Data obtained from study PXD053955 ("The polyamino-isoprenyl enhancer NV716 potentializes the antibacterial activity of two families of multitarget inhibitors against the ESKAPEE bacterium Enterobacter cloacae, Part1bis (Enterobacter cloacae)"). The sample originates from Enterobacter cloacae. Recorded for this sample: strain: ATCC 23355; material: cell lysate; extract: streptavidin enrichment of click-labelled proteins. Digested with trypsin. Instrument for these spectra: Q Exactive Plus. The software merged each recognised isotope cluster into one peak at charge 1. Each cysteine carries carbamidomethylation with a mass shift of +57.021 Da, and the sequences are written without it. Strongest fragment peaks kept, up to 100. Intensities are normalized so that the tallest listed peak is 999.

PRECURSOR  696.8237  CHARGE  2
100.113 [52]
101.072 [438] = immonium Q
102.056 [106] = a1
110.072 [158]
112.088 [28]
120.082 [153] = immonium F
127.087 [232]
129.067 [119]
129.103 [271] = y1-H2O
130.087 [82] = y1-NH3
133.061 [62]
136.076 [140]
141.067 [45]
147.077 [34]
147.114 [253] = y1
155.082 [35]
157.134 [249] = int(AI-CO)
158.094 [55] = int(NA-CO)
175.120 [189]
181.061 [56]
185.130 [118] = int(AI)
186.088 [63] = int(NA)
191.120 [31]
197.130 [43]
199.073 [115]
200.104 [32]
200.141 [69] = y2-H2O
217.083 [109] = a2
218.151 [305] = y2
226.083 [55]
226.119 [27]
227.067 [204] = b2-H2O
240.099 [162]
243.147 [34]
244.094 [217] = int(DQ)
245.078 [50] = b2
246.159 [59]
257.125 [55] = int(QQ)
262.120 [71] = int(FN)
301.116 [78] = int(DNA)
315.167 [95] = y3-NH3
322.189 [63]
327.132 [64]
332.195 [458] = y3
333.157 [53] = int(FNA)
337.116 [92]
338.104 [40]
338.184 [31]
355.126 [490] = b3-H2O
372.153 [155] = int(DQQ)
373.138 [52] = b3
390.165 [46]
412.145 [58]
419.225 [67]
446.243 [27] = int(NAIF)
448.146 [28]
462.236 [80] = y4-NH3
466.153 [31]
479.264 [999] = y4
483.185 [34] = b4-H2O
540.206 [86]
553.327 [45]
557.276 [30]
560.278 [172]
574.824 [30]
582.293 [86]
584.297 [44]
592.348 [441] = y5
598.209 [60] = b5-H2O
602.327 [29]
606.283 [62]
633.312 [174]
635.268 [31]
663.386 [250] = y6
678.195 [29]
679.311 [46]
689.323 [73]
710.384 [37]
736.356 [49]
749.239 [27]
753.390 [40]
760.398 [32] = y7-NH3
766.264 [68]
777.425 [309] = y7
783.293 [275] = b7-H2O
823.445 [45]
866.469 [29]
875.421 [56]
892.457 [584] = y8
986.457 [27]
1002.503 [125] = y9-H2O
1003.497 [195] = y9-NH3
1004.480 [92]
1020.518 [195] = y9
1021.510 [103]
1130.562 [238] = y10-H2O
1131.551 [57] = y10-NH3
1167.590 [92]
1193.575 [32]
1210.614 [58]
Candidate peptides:
* EDQQDNAIFNAK 99%
Modified residues: none | Monoisotopic mass: 1391.6317 Da | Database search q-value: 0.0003 | Order taken from the database: E1-D2